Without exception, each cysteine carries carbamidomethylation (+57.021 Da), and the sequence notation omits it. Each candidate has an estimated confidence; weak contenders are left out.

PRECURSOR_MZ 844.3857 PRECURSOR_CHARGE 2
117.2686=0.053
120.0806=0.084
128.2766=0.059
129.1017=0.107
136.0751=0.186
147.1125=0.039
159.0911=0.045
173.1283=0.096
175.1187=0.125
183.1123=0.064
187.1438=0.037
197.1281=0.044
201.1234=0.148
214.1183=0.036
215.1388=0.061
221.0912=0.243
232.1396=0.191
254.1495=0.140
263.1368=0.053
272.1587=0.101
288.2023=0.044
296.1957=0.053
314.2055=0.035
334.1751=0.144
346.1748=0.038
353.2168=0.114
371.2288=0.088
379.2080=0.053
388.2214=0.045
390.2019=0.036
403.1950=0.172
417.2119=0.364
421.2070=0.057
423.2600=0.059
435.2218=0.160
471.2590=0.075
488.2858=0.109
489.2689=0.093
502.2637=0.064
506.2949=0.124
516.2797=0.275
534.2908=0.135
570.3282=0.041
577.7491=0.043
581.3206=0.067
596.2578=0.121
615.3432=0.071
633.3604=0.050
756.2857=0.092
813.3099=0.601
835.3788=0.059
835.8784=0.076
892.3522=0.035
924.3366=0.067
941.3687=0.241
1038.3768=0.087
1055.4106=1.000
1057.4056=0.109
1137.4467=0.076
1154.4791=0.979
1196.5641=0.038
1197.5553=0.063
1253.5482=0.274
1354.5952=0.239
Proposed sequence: YGLTVVNQGCCGFGR [confident, 99%]
Modified residues: only the fixed ones | Theoretical neutral mass: 1686.7606 Da | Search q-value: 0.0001 | Order not shown by the fragments: Y1-G2, C11-G12
Explained peaks: y1 at 175.1187, y2 at 232.1396, y3 at 379.2080, y5 at 596.2578, y6 at 756.2857, y7 at 813.3099, y8 at 941.3687, y9 at 1055.4106, y10 at 1154.4791, y10^2+ at 577.7491, y11 at 1253.5482, y12 at 1354.5952, b2 at 221.0912, b3 at 334.1751, b4 at 435.2218, b5 at 534.2908, b6 at 633.3604, y8-17 at 924.3366, y9-17 at 1038.3768, y10-17 at 1137.4467, b4-18 at 417.2119, b5-18 at 516.2797, b6-18 at 615.3432, a5 at 506.2949, precursor-18^2+ at 835.3788, precursor-17^2+ at 835.8784, int TV-28 at 173.1283, int TV-18 at 183.1123, int LT-28 at 187.1438, int LT-18 at 197.1281, int TV at 201.1234, int VN at 214.1183, int LT at 215.1388, int GLT-18 at 254.1495, int GLT at 272.1587, int LTV-18 at 296.1957, int LTV at 314.2055, int GLTV at 371.2288, imm. F at 120.0806, imm. Y at 136.0751

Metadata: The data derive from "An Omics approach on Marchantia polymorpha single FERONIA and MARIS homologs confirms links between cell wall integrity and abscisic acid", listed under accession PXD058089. The sample was sourced from Marchantia polymorpha. Recorded for this sample: run type: fraction series; material: thallus with rhizoids; pooled conditions: Tak-1, Tak-2, Mpfer-1, Mpmri-1; extract: strong cation exchange fractionation; fraction: SCX fraction 7. The proteins had been digested by trypsin. The instrument was Q Exactive Plus, and the fragmentation method was HCD.